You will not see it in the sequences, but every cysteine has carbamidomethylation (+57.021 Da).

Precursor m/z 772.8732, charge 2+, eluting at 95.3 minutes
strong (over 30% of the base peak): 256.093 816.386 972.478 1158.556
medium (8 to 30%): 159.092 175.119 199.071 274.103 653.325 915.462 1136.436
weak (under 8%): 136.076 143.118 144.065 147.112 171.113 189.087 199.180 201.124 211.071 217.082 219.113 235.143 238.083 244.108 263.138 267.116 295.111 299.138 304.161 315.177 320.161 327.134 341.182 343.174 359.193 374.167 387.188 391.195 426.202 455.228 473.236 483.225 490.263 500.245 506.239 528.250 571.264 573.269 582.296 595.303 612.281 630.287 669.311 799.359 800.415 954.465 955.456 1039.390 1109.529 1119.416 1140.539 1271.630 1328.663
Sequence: DTGLWGVYYVSER
Confidence: almost certain
PTMs: none | Elemental formula: C71H101N17O22 | Error: +0.7 ppm | Backbone bonds with an ion: 11 of 12 | From protein: Mitochondrial-processing peptidase subunit beta (g.26414, A0A1B6GLP2) | Protein positions: 343-355 | Observed mass: 1543.732 Da | Order not fixed by the main ion series: D1-T2
Fragment annotation:
175.12	y1
304.16	y2
391.20	y3
490.26	y4
653.33	y5
816.39	y6
915.46	y7
972.48	y8
1158.56	y9
1271.63	y10
1328.66	y11
217.08	b2
274.10	b3
387.19	b4
573.27	b5
630.29	b6
374.17	y3-NH3
473.24	y4-NH3
799.36	y6-NH3
954.47	y8-H2O
955.46	y8-NH3
1140.54	y9-H2O
571.26	y9-NH3 2+
199.07	b2-H2O
256.09	b3-H2O
612.28	b6-H2O
189.09	a2
359.19	a4
143.12	int. GL-CO
171.11	int. GL
235.14	int. VY-CO
244.11	int. WG
263.14	int. VY
299.14	int. YY-CO
320.16	int. GVY
327.13	int. YY
343.17	int. WGV
426.20	int. VYY
483.23	int. GVYY
506.24	int. WGVY
136.08	imm(Y)
159.09	imm(W)

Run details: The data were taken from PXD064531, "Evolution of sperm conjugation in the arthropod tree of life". Conditions of this sample: organism: Cuerna striata; material: spermatostyles (pooled from several males); extract: SDS-PAGE gel slice, in-gel tryptic digest; fraction: gel slice 2. Enzymatic digestion was performed using trypsin. Spectra were acquired on Orbitrap Fusion Lumos.